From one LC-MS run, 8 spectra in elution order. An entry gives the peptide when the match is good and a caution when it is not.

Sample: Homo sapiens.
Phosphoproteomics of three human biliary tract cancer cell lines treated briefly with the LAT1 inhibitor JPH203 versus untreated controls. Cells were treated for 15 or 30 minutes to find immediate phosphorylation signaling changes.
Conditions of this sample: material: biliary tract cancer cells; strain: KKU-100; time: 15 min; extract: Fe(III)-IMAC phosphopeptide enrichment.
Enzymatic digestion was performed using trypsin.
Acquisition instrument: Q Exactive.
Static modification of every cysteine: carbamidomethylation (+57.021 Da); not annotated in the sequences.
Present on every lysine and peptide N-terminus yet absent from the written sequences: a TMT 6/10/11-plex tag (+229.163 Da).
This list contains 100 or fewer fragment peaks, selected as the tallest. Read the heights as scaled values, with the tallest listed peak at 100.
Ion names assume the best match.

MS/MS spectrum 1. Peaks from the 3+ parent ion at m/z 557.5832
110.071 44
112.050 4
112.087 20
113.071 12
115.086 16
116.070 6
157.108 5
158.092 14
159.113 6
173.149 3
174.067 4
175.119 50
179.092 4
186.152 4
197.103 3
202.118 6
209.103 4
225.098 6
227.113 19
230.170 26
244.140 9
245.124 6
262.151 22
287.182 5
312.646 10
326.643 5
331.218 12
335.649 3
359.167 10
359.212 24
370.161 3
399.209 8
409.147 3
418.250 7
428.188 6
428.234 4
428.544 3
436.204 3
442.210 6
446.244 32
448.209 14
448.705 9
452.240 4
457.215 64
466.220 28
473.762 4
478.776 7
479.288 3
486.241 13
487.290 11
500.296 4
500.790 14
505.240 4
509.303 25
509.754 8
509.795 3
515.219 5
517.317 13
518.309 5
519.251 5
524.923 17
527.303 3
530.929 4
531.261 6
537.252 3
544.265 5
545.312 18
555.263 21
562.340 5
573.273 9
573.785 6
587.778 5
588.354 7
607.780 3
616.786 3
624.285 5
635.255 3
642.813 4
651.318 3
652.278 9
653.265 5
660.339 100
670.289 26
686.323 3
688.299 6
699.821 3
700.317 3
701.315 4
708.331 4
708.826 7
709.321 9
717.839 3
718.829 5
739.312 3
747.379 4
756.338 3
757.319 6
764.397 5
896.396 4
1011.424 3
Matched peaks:
ion	m/z
y1	175.119
y2	262.151
y3	399.209
y4	486.241
b1	359.212
b2	446.244
b3	545.312
b4	660.339
b6^2	452.240
b7^2	509.754
y1-H2O	157.108
y1-NH3	158.092
y2-H2O	244.140
y2-NH3	245.124
y5-H3PO4	555.263
y6-H3PO4	670.289
y6-H3PO4^2	335.649
y8-H3PO4^2	457.215
y11-H3PO4^2	607.780
b2-H2O	428.234
b3-H2O	527.303
b8-H3PO4^2	544.265
b9-H3PO4^2	587.778
b11-H3PO4^2	699.821
a1	331.218
a2	418.250
a3	517.317
precursor-H3PO4^3	524.923
int. SH-CO	197.103
int. SH	225.098
int. DSR	359.167
H immonium	110.071
R-NH3 immonium	112.087
whole tag	230.170
b11-H3PO4^2 isotope	700.317
Putative peptide: ESVDSRDS(ph)SHSR, probability 0.95
Calculated mass: 1669.7260 Da; Measured neutral mass: 1669.728 Da

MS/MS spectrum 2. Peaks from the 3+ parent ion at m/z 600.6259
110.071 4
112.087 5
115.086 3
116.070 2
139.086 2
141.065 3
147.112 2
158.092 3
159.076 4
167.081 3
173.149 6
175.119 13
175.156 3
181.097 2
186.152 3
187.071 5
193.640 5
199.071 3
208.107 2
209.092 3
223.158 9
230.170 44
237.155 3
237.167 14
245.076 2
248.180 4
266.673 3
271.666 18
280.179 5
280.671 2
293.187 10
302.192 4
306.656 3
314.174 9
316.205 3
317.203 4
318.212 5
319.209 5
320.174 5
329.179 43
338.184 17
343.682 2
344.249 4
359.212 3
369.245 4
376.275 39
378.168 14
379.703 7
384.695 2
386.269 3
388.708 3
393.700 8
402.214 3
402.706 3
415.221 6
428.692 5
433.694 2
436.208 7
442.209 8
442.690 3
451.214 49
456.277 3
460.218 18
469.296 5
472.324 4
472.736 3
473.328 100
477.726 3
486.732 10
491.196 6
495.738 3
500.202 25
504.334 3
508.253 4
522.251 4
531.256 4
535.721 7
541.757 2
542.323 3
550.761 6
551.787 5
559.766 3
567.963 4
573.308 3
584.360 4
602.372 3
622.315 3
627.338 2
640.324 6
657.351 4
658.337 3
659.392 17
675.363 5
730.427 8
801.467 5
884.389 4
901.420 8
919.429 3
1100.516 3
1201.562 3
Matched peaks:
ion	m/z
y1	376.275
y2	473.328
y2^2	237.167
y3	602.372
y4	659.392
y5	730.427
y6	801.467
b1	386.269
b1^2	193.640
b2^2	237.155
b4^2	378.168
b5^2	442.690
b6^2	500.202
b7^2	535.721
y3-H2O	584.360
b2-NH3	456.277
b3-H3PO4	542.323
b3-H3PO4^2	271.666
b4-H3PO4	657.351
b4-H3PO4^2	329.179
b5-H3PO4^2	393.700
b6-H3PO4	901.420
b6-H3PO4^2	451.214
b6-H2O^2	491.196
b7-H3PO4^2	486.732
b8-H3PO4^2	522.251
b9-H3PO4	1100.516
b9-H3PO4^2	550.761
precursor-H3PO4^3	567.963
int. DA-CO	159.076
int. DA	187.071
int. DE	245.076
R-NH3 immonium	112.087
whole tag	230.170
Putative peptide: RSS(ph)DEDAAGEPK, probability 0.95
Calculated mass: 1798.8504 Da; Measured neutral mass: 1798.856 Da

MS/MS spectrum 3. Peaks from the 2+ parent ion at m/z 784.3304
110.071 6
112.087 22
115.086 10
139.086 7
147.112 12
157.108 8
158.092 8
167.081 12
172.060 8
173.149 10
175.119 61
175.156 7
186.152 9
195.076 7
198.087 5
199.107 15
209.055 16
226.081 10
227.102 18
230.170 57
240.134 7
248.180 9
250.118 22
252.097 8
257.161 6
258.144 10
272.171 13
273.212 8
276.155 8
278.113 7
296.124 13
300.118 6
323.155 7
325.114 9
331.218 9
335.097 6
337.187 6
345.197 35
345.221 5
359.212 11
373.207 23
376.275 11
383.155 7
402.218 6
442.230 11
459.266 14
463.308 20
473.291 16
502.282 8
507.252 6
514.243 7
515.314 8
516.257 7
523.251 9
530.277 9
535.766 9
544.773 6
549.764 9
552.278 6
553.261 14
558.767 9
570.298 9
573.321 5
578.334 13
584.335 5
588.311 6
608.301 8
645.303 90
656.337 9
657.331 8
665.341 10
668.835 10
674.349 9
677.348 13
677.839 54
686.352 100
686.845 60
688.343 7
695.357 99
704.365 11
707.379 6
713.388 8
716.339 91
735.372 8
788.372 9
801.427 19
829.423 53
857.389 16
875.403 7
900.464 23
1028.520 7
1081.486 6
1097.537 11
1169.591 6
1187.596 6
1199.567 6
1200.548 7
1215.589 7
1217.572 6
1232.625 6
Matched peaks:
ion	m/z
y1	175.119
y3	345.221
y4	459.266
y5	588.311
b1	359.212
b2	515.314
y1-H2O	157.108
y1-NH3	158.092
y2-NH3	257.161
y5-H2O	570.298
y6-H3PO4	657.331
y7-H3PO4	788.372
b3-H3PO4	584.335
a1	331.218
R-NH3 immonium	112.087
whole tag	230.170
Putative peptide: ERS(ph)MS(ph)ENAVR, probability 0.90
Calculated mass: 1566.6466 Da; Measured neutral mass: 1566.646 Da

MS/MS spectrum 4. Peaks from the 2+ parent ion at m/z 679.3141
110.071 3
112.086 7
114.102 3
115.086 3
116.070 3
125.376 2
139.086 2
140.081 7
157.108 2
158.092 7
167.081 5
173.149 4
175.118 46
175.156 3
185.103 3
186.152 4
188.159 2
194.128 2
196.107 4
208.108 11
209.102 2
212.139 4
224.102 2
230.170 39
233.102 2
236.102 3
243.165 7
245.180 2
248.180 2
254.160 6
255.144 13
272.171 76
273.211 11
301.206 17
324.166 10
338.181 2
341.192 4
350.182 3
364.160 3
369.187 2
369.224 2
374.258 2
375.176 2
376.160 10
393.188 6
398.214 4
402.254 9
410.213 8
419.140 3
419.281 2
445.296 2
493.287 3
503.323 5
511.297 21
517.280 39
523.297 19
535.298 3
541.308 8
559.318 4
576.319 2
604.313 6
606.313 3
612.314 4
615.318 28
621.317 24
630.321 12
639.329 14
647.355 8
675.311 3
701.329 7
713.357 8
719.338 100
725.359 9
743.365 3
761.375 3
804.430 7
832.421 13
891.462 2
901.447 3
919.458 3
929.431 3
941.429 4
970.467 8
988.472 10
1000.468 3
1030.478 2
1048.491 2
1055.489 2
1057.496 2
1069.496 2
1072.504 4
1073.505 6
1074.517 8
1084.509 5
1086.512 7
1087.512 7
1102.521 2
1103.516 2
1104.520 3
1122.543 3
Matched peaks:
ion	m/z
y1	175.118
y2	272.171
b1	301.206
b2	402.254
b3	517.280
b4	604.313
b5	719.338
b6	832.421
b7	919.458
y1-H2O	157.108
y1-NH3	158.092
y2-H2O	254.160
y2-NH3	255.144
y3-H3PO4	341.192
y5-H3PO4	541.308
y7-H3PO4	743.365
b5-H2O	701.329
b7-H2O	901.447
b8-H3PO4	988.472
a1	273.211
a2	374.258
a4	576.319
a6	804.430
a7	891.462
precursor-H3PO4^2	630.321
int. TDSD	419.140
R-NH3 immonium	112.086
whole tag	230.170
Putative peptide: ATDSDLSS(ph)PR, probability 0.99
Calculated mass: 1356.6125 Da; Measured neutral mass: 1356.614 Da

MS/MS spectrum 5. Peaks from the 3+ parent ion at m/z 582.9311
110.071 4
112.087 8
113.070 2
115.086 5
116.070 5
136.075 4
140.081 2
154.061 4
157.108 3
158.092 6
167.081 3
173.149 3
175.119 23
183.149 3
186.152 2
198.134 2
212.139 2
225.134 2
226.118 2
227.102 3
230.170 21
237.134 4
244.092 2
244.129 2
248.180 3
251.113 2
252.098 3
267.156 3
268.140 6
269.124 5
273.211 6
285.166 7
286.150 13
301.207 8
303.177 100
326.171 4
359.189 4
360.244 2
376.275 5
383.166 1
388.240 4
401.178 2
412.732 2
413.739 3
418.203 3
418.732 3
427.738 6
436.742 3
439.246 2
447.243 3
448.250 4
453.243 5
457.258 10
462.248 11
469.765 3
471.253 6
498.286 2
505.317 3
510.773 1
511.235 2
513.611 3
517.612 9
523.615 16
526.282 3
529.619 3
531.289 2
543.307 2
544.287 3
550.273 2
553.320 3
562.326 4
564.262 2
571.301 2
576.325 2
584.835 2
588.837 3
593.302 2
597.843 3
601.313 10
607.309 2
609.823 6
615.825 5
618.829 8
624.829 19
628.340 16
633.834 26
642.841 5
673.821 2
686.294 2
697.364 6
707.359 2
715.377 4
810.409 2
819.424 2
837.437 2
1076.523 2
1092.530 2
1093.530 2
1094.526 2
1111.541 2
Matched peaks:
ion	m/z
y1	175.119
y2	303.177
y3	418.203
y4	531.289
y5	628.340
b1	301.207
b2	388.240
y1-H2O	157.108
y1-NH3	158.092
y2-H2O	285.166
y2-NH3	286.150
y3-NH3	401.178
y6-H3PO4	697.364
b3-H3PO4	457.258
b4-H3PO4	544.287
b5-H3PO4	601.313
b7-H3PO4^2	427.738
b8-H3PO4^2	511.235
b11-H3PO4^2	673.821
a1	273.211
a2	360.244
precursor-H3PO4^3	550.273
int. DQ	244.092
int. PLD	326.171
R-NH3 immonium	112.087
whole tag	230.170
Putative peptide: ASS(ph)SGPRS(ph)PLDQR, probability 0.70; or ASSS(ph)GPRS(ph)PLDQR, probability 0.25
The site of the modification is ambiguous.
Measured neutral mass: 1745.771 Da

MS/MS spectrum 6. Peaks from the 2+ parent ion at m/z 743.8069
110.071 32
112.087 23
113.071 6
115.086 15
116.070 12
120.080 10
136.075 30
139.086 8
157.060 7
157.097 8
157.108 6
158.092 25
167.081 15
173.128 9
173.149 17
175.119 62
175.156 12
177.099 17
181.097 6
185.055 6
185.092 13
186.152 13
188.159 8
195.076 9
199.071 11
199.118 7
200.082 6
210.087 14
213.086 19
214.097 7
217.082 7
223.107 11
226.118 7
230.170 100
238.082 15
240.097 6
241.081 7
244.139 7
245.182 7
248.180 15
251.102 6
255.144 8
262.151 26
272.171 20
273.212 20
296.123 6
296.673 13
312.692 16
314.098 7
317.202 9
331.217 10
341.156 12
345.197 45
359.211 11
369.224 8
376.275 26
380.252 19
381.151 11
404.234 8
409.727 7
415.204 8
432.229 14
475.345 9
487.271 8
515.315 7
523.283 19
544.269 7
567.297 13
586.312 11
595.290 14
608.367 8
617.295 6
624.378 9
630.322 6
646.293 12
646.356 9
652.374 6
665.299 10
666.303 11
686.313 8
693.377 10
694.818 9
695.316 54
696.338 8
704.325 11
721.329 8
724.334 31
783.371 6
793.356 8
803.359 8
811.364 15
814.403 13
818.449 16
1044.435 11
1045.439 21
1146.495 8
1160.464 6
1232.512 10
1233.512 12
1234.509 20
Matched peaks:
ion	m/z
y1	175.119
b1	345.197
b2	432.229
b3	595.290
b4	724.334
b5	811.364
y1-H2O	157.108
y1-NH3	158.092
y2-H3PO4	244.139
y4-H3PO4	415.204
y6-H3PO4	665.299
y9-H3PO4	1044.435
b5-H2O	793.356
a1	317.202
a2	404.234
a3	567.297
a4	696.338
a5	783.371
precursor-H3PO4^2	694.818
R-NH3 immonium	112.087
Y immonium	136.075
whole tag	230.170
Putative peptide: DSYESYGNS(ph)R, probability 0.98
Calculated mass: 1485.5976 Da; Measured neutral mass: 1485.599 Da

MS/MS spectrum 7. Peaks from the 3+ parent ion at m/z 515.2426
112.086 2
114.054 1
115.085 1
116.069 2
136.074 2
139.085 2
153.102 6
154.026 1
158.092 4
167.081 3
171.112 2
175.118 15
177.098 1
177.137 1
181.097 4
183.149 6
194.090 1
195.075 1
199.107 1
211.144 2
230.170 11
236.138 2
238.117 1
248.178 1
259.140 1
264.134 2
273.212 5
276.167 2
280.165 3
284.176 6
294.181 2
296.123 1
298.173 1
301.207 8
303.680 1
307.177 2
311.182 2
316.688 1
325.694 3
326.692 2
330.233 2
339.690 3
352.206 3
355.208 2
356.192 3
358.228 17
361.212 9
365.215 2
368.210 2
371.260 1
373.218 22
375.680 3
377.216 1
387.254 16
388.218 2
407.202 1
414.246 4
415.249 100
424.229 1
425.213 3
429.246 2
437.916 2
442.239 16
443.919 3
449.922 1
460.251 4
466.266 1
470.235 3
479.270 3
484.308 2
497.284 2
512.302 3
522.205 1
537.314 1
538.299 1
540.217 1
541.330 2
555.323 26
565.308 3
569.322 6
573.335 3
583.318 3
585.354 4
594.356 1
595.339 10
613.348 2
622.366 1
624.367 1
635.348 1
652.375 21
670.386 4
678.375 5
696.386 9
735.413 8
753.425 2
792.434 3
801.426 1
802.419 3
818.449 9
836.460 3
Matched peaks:
ion	m/z
y1	175.118
y2	276.167
y3	373.218
y4	540.217
y6^2	375.680
b1	301.207
b2	358.228
b3	415.249
b4	512.302
y1-NH3	158.092
y2-NH3	259.140
y3-H2O	355.208
y3-NH3	356.192
y4-H3PO4	442.239
y4-H2O	522.205
y5-H3PO4	555.323
y6-H3PO4	652.375
y6-H3PO4^2	326.692
y7-H3PO4	753.425
y7-H3PO4^2	377.216
b5-H3PO4	595.339
b6-H3PO4	696.386
a1	273.212
a2	330.233
a3	387.254
a4	484.308
int. TP-CO	171.112
int. TP-H2O	181.097
int. PL-CO	183.149
int. TP	199.107
int. PL	211.144
R-NH3 immonium	112.086
whole tag	230.170
Putative peptide: AGGPT(ph)TPLS(ph)PTR, probability 0.60; or AGGPTT(ph)PLS(ph)PTR, probability 0.40
The site of the modification is ambiguous.
Measured neutral mass: 1542.706 Da

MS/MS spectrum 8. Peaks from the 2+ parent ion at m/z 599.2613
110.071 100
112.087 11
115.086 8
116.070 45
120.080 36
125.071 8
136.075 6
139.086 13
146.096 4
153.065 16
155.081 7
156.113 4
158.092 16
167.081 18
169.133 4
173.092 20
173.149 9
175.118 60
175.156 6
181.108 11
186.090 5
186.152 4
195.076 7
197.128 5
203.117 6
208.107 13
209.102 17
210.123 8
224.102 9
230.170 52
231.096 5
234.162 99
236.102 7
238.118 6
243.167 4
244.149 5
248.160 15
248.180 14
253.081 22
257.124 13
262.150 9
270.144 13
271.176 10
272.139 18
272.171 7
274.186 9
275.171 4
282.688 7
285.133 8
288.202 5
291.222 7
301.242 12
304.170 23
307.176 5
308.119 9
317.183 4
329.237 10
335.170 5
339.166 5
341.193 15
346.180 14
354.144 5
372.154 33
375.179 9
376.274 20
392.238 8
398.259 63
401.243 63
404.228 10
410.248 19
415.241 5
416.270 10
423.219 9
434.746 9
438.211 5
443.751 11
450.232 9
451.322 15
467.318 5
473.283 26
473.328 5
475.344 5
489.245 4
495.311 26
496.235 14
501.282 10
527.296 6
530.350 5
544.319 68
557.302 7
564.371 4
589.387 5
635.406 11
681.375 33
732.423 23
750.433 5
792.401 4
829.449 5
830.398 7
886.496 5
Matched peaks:
ion	m/z
y1	116.070
y2	173.092
y3	270.144
b1	329.237
b2	496.235
y2-H2O	155.081
y4-H3PO4	339.166
b2-H3PO4	398.259
b3-H3PO4	495.311
b6-H3PO4	830.398
a1	301.242
whole tag	230.170
Putative peptide: VS(ph)PPAS(ph)PGP, probability 0.90
Calculated mass: 1196.5083 Da; Measured neutral mass: 1196.508 Da